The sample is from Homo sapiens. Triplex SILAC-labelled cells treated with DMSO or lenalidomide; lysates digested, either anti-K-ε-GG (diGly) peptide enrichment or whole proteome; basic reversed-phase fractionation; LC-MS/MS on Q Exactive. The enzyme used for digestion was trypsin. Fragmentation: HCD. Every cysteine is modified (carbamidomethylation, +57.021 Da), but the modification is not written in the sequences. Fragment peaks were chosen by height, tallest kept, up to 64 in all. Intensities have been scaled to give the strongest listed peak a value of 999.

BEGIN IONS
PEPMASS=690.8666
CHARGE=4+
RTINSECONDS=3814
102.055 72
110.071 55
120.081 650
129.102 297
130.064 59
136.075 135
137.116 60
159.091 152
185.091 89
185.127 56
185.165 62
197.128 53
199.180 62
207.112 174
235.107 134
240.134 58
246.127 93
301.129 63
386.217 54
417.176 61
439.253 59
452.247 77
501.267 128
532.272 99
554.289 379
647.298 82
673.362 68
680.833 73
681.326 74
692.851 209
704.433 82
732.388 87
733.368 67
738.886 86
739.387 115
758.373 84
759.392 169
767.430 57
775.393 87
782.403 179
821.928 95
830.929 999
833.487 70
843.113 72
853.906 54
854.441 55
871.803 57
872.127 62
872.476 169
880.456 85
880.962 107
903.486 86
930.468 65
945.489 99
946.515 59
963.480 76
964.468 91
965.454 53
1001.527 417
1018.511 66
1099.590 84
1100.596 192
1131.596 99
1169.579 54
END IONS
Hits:
1. FSAEKPVIEVPSMTILDKKDGEQAK, 99%
Chemical formula: C122H202N30O40S | Theoretical neutral mass: 2759.4415 Da | Error: -1.5 ppm | Organism: Homo sapiens | Neutral mass: 2759.437 Da | Residues whose order the peaks leave open: A3-K5, P6-I8, T14-I15, G21-K25
Fragment annotation:
  830.929 y15(2+)
  120.081 F immonium
  1001.527 b9
  554.289 y15(3+)
  129.102 y1-H2O
  1100.596 b10
  782.403 y14(2+)
  207.112 a2
  872.476 b8
  235.107 b2
  501.267 b9(2+)
  739.387 y13(2+) 13C
  880.962 y16(2+) 13C
  532.272 y5
  1131.596 y10
  821.928 y15-H2O(2+)
  185.091 internal PS
  775.393 y7
  738.886 y13(2+)
  903.486 y8
  880.456 y16(2+)
  758.373 y7-NH3
  1099.590 y20(2+)
  647.298 y6
  452.247 y8(2+)
  102.055 E immonium
  673.362 y12(2+)
  1018.511 y9
  417.176 b4-H2O
  439.253 internal PVIE
  871.803 y24(3+)
  197.128 internal PV